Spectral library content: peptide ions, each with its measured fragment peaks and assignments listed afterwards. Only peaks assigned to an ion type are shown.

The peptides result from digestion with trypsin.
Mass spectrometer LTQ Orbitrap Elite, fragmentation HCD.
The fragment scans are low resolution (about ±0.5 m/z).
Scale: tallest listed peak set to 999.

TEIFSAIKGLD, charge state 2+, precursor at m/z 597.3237
120.09 69 F immonium
134.05 31 y1
203.10 398 a2
213.17 33 b2-H2O
231.09 999 b2
326.14 41 b3-H2O
344.15 186 b3
432.29 219 y4
433.31 44 y4+i
463.29 25 a4
491.24 30 b4
545.37 108 y5
546.36 32 y5+i
616.37 102 y6
617.37 38 y6+i
649.33 29 b6
703.44 347 y7
704.45 98 y7+i
850.51 398 y8
851.54 174 y8+i
947.59 50 b9
948.55 39 b9+i
963.59 199 y9
964.59 87 y9+i
Conf.: 99%

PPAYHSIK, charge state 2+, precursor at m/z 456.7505
110.09 55 H immonium
129.11 222 y1-H2O
136.08 78 Y immonium
147.10 279 y1
195.22 47 b2
260.15 78 y2
266.16 23 b3
283.63 128 b5^2
327.28 231 b6^2
347.24 97 y3
399.41 116 y7-H2O^2
408.40 999 y7^2
429.28 74 b4
447.87 169 precursor-H2O^2
484.33 101 y4
485.40 26 y4+i
538.28 81 a5
566.34 61 b5
567.25 27 b5+i
635.30 92 b6-H2O
636.27 30 b6-H2O+i
647.40 110 y5
653.34 110 b6
654.34 39 b6+i
718.41 178 y6
719.36 84 y6+i
748.42 51 b7-H2O
749.47 27 b7-H2O+i
766.43 68 b7
767.46 32 b7+i
797.50 67 y7-H2O
815.49 701 y7
816.45 257 y7+i
Conf.: 99%

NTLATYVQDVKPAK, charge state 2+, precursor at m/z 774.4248
135.98 92 Y immonium
147.13 110 y1
188.12 475 a2
198.06 183 b2-H2O
201.21 89 y2-NH3
216.12 999 b2
218.20 102 y2
311.19 450 b3-H2O
315.30 979 y3
329.18 451 b3
382.21 164 b4-H2O
400.22 245 b4
443.28 493 y4
444.35 122 y4+i
483.33 114 b5-H2O
501.20 178 b5
524.43 108 y5-H2O or y9^2
542.37 317 y5
543.38 103 y5+i
646.42 159 b6-H2O
657.37 205 y6
666.90 220 y12^2
765.47 246 precursor-H2O^2
768.49 141 y7-NH3
785.51 344 y7
873.49 89 b8-H2O
884.59 486 y8
885.53 242 y8+i
1047.65 647 y9
1048.59 265 y9+i
1130.71 112 y10-H2O
1148.73 829 y10
1149.70 304 y10+i
1219.72 792 y11
1220.78 298 y11+i
1332.81 264 y12
Conf.: 99%

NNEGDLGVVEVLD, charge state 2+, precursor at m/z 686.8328
201.15 245 a2
211.18 90 b2-H2O
212.08 118 b2-NH3
229.11 759 b2
247.14 999 y2
328.21 368 y3-H2O
341.18 117 b3-NH3
346.21 110 y3
358.15 196 b3
397.22 83 b4-H2O
512.22 98 b5-H2O
513.14 144 b5-NH3
530.25 171 b5
625.26 100 b6-H2O
643.28 141 b6
655.30 79 y6-H2O
682.27 82 b7-H2O
683.33 212 b7-NH3
700.24 244 b7
701.39 81 b7+i
781.32 163 b8-H2O
782.31 805 b8-NH3
783.35 158 b8-NH3+i
799.42 760 b8
800.39 169 b8+i
880.45 89 b9-H2O
898.45 318 b9
899.35 84 b9+i
1009.52 99 b10-H2O
1010.47 330 b10-NH3
1011.49 120 b10-NH3+i
1027.53 428 b10
1028.57 157 b10+i
Conf.: 99%

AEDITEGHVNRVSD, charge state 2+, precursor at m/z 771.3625
173.00 157 a2
201.04 369 b2
316.14 999 b3
401.17 231 a4
413.89 122 y7^2
429.20 83 b4
476.45 98 y4
506.90 168 y9^2
530.20 129 b5
557.48 438 y10^2
573.38 71 y5-NH3
590.24 446 y5
611.99 541 b11^2
613.92 379 y11^2
671.44 507 y12^2
689.39 296 y6
690.40 160 y6+i
736.11 183 y13^2
762.28 235 precursor-H2O^2
826.42 441 y7
827.38 85 y7+i
853.45 208 b8
883.44 712 y8
884.39 155 y8+i
952.58 80 b9
994.60 75 y9-H2O
1012.60 658 y9
1013.52 119 y9+i
1113.62 744 y10
1114.63 451 y10+i
1226.64 127 y11
1341.78 232 y12
1342.65 101 y12+i
Conf.: 99%